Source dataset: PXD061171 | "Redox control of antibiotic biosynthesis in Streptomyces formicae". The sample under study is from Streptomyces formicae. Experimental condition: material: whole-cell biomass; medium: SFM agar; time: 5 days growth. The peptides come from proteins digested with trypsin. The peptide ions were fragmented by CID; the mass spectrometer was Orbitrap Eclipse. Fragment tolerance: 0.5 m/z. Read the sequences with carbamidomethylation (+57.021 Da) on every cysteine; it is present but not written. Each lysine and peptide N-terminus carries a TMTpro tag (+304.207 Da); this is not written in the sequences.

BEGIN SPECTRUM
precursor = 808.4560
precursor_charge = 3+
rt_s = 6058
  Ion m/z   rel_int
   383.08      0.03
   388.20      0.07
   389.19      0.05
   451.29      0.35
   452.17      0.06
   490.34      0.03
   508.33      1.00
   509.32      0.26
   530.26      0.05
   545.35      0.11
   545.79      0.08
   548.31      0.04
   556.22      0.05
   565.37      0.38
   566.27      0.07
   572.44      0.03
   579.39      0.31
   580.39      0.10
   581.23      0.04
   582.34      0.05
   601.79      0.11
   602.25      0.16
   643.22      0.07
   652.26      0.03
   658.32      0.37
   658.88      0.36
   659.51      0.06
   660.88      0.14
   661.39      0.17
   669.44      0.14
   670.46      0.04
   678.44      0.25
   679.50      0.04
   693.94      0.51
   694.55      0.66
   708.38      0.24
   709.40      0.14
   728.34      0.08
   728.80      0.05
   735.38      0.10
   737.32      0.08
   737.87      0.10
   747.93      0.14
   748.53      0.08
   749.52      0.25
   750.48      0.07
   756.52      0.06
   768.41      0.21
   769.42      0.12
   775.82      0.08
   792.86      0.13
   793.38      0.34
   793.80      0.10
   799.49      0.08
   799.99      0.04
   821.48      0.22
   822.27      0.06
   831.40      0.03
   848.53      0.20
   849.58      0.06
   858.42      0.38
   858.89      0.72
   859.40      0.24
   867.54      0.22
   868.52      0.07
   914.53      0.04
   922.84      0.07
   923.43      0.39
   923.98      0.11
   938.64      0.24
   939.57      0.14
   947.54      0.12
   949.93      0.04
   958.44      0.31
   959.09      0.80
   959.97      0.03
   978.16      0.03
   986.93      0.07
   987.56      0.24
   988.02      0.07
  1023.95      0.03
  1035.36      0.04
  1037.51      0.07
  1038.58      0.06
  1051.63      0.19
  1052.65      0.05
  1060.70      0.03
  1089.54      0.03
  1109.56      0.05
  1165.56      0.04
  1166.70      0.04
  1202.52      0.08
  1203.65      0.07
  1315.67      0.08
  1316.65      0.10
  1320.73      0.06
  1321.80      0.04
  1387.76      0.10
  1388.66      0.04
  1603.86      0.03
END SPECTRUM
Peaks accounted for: 451.29 y1, 452.17 y1 13C, 490.34 y2-H2O, 508.33 y2, 509.32 y2 13C, 545.35 b8++, 579.39 y3, 580.39 y3 13C, 601.79 b9++, 658.32 b10++, 661.39 b4, 693.94 b11++, 708.38 y4, 709.40 y4 13C, 728.34 b12-H2O++, 737.87 b12++, 768.41 y12++, 792.86 b13-H2O++, 821.48 y5, 858.89 b14++, 923.43 b15++, 958.44 b16++, 1037.51 y7, 1089.54 b8, 1315.67 b10, 1387.76 y11-H2O, 1388.66 y11-H2O 13C
Matches:
* TSPADLEALLASEIEAGK 99%
PTMs: only the fixed ones | Formula: C94[13C]14H181N21[15N]4O36 | Calculated monoisotopic mass: 2422.3452 Da | Explained intensity: 42% | Bond coverage: 12 of 17 | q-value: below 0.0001 | Source protein: Elongation factor Ts (tsf, A0A291QGI1) | Taxon: Streptomyces formicae | Order not fixed by the main ion series: T1-A4, D5-L6, E7-A8